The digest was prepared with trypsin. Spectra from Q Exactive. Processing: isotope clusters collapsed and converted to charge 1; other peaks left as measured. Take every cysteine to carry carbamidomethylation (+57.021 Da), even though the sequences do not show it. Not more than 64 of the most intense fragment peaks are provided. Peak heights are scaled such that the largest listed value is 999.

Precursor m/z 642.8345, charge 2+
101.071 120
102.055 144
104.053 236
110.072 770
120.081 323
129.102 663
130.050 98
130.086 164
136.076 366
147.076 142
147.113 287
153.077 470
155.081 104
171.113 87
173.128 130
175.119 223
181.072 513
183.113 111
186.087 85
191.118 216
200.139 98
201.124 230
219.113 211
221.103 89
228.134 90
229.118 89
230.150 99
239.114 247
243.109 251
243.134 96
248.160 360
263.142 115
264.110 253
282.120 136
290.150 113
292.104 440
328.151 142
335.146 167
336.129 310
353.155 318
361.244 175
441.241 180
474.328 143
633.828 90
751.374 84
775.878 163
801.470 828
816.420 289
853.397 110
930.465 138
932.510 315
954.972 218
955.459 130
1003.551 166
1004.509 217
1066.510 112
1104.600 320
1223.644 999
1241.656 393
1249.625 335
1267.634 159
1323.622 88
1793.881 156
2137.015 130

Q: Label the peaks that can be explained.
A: y1 = 147.11, y2 = 248.16, y3 = 361.24, y4 = 474.33, y7 = 801.47, y8 = 932.51, y9 = 1003.55, y10 = 1104.60, b1 = 181.07, b2 = 282.12, b3 = 353.16, y1-H2O = 129.10, y1-NH3 = 130.09, y2-H2O = 230.15, b2-H2O = 264.11, b3-H2O = 335.15, a1 = 153.08, precursor-H2O 2+ = 633.83, int(PTE) = 328.15, imm(E) = 102.06, imm(M) = 104.05, imm(H) = 110.07

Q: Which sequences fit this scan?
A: [+43.0058]-HTAMPTEIITK [highly likely, 90%]

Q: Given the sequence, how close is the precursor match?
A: By calculation the m/z is 642.8345, which means an error of +0.1 ppm.

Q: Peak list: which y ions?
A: y1, y2, y3, y4, y7, y8, y9 and y10.

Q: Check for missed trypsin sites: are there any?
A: None present.